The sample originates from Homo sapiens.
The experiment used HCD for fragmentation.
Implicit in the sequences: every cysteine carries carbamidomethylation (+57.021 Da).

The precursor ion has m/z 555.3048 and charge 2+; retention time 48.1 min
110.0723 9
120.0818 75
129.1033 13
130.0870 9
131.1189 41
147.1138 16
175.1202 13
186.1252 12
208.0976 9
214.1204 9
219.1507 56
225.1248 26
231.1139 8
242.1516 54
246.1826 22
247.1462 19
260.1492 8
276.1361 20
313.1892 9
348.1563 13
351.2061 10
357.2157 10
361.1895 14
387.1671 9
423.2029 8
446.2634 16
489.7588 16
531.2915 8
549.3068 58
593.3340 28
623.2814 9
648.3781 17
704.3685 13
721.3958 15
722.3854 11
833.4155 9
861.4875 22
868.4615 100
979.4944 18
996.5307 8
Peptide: LQFQFAEVK
Chance of being right: 0.99
Modifications: none
Calculated monoisotopic mass: 1108.5917 Da
Precursor mass error: +3.0 ppm
Share of listed intensity explained: 57%
Bond coverage: 7 of 8
Order taken from the database: A6-E7
Ion assignments: 868.4615 [y7], 120.0818 [imm F], 242.1516 [b2], 593.3340 [y5], 225.1248 [b2-NH3], 246.1826 [y2], 276.1361 [QF internal], 979.4944 [y8-NH3], 489.7588 [y8-H2O²⁺], 446.2634 [y4], 147.1138 [y1], 721.3958 [y6], 129.1033 [y1-H2O], 348.1563 [FAE internal], 704.3685 [y6-NH3], 357.2157 [y3-H2O], 130.0870 [y1-NH3], 996.5307 [y8], 423.2029 [FQF internal]